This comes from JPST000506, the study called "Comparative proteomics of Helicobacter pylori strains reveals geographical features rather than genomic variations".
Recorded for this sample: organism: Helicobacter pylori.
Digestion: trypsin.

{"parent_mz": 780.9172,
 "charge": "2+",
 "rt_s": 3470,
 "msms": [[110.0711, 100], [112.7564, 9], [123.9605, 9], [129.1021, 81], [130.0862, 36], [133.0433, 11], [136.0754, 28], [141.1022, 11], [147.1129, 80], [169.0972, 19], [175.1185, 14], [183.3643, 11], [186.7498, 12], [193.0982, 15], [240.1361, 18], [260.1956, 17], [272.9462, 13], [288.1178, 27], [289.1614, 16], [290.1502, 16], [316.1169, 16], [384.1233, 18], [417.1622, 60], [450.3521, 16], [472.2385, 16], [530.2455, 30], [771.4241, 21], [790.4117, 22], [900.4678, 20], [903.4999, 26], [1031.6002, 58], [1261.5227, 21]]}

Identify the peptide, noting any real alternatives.
TGEEIKIEIGC(cam)AIK
Confidence: 99%

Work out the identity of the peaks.
129.1021 y1-H2O; 147.1129 y1; 417.1622 b4; 1031.6002 y9; 130.0862 y1-NH3; 530.2455 b5; 288.1178 b3; 903.4999 y8; 790.4117 y7; 771.4241 b7; 900.4678 b8; 260.1956 y2; 133.0433 Imm-C(cam)

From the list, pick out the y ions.
y1, y2, y7, y8 and y9.

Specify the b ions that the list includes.
b3, b4, b5, b7 and b8.